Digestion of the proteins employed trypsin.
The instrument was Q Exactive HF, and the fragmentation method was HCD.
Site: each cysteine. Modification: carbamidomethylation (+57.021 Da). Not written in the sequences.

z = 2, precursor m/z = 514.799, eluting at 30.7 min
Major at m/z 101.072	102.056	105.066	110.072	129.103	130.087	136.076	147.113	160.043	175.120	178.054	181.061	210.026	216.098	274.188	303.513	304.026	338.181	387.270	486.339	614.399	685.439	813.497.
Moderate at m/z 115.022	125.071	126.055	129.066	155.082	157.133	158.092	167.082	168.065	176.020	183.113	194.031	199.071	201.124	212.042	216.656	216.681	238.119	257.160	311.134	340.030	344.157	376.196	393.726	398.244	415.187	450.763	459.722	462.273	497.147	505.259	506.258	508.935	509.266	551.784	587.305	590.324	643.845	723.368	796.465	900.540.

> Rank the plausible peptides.
1. SQQAQVIVR - very high

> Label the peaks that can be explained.
y7 813.497, b2 216.098, y6 685.439, y1 175.120, y5 614.399, Q immonium 101.072, y4 486.339, y2 274.188, y3 387.270, b3 344.157, y7-NH3 796.465, b2-NH3 199.071, y2-NH3 257.160, y1-NH3 158.092

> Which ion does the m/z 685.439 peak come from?
The ion y6 accounts for m/z 685.439: the last 6 residues (AQVIVR), charge 1+.

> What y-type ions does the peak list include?
y1, y2, y3, y4, y5, y6 and y7.

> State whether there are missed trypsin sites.
Missed cleavages: none.

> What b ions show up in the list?
b2 and b3.